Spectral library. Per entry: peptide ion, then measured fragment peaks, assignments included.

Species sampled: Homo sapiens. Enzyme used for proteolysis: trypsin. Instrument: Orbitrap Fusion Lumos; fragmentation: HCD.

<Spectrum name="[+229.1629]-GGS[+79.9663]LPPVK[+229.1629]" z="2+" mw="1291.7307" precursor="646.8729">
<mzs>1040.6399 1037.6346 889.4191 877.4257 792.4044 669.4475 606.8876 597.8823 572.3955 544.3629 544.3281 526.3173 516.3329 515.3295 514.3344 498.3222 438.8418 438.8214 431.2436 416.2693 414.8448 413.2333 388.2744 376.2745 356.8919 344.2121 342.1285 338.8812 320.8958 317.2011 288.2022 287.1909 271.1755 239.0680 230.1694 213.0862 175.1185 169.0965 158.9637 141.1017</mzs>
<intensities>106 129 155 75 77 879 384 258 296 69 188 456 99 45 62 313 158 115 182 122 100 469 110 448 75 139 115 88 46 216 999 81 97 207 926 84 352 68 167 100</intensities>
<ion>"" "" "" "" "" "y4" "" "p-98^2" "y3" "" "" "b4-98" "" "" "" "" "" "" "" "" "" "b3-98" "" "y1" "" "b2" "" "" "" "" "" "b1" "" "" "cleaved tag" "" "" "" "" ""</ion>
</Spectrum>
Probability: 0.99

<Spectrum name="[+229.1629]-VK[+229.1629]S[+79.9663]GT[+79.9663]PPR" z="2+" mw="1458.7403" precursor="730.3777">
<mzs>1308.1342 1154.6819 1135.6611 1126.6824 1124.6687 1108.6696 1106.6652 1105.6610 1034.6268 913.5856 895.5727 755.5141 641.4045 632.3983 631.8998 623.8880 618.4048 595.6367 567.3450 558.7872 540.7750 518.7527 496.8179 491.8251 481.8164 462.8013 448.2890 376.2746 369.2236 352.1976 351.2129 329.2379 309.1913 272.1702 255.1449 230.1695 212.1385 175.1185 158.9637 136.0754</mzs>
<intensities>42 45 55 75 213 247 298 138 47 195 469 50 701 739 54 159 42 44 62 158 50 53 52 59 45 61 66 59 999 123 135 63 47 44 49 752 107 471 837 47</intensities>
<ion>"" "" "" "" "" "" "" "" "" "" "" "b3-98" "" "" "" "" "" "" "" "" "" "" "" "" "" "" "" "" "y3" "y3-17" "y3-18" "b1" "" "y2" "y2-17" "cleaved tag" "" "y1" "" ""</ion>
</Spectrum>
Probability: 0.99

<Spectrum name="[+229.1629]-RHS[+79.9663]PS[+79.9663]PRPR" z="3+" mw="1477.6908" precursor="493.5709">
<mzs>691.3979 649.3770 631.3654 592.3507 508.2969 506.7845 465.2921 434.2554 428.5815 428.2519 422.9104 422.5762 420.2484 417.2352 414.2447 408.5710 408.2415 388.7211 386.2706 382.2225 379.7162 344.2488 322.6946 311.6737 296.6789 288.1653 272.1712 263.1659 254.1607 253.6551 248.1708 247.1964 239.6576 230.1699 212.1389 175.1185 158.9638 157.1081 112.0868 110.0712</mzs>
<intensities>193 282 178 283 191 239 253 656 967 481 615 606 727 182 999 244 223 333 470 183 221 547 262 270 886 169 367 539 308 176 211 168 210 173 415 199 601 192 219 312</intensities>
<ion>"y6-98" "" "" "b3-98" "y4-17" "" "" "" "" "" "" "" "" "" "" "" "" "" "b1" "" "" "" "" "" "b3-98^2" "" "y2" "y4^2" "y2-18" "b2-17^2" "" "" "" "cleaved tag" "" "y1" "" "y1-18" "imm(R-17)" "imm(H)"</ion>
</Spectrum>
Probability: 0.99

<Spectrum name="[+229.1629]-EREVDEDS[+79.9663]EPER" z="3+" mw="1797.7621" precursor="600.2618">
<mzs>843.3463 841.4236 773.8428 772.8436 714.3041 698.3991 671.7965 650.7968 636.7980 627.3268 586.2753 582.3434 573.6059 567.6018 561.5987 551.7638 498.2869 494.2510 473.3276 468.8391 429.7286 401.2132 393.7361 392.8631 384.1876 380.7290 374.8528 359.2126 328.9142 322.6810 308.6844 287.1349 258.1605 244.1284 230.1698 227.1022 175.1186 158.9637 107.9667 102.0548</mzs>
<intensities>252 248 151 65 196 65 76 171 368 297 92 222 88 239 70 291 164 70 80 630 732 868 280 511 290 71 899 72 185 159 301 73 160 81 420 187 767 999 81 72</intensities>
<ion>"y7-98" "b5-17" "" "" "y6-98" "" "y11-98^2" "b9-98^2" "" "b3-17" "b8-98^2" "" "" "p-98^3" "" "b7^2" "b2-17" "b6^2" "" "" "b5^2" "y3" "" "" "y3-17" "" "" "b1" "" "b3^2" "" "y2-17" "b2^2" "" "cleaved tag" "internal EP" "y1" "" "" "imm(E)"</ion>
</Spectrum>
Probability: 0.99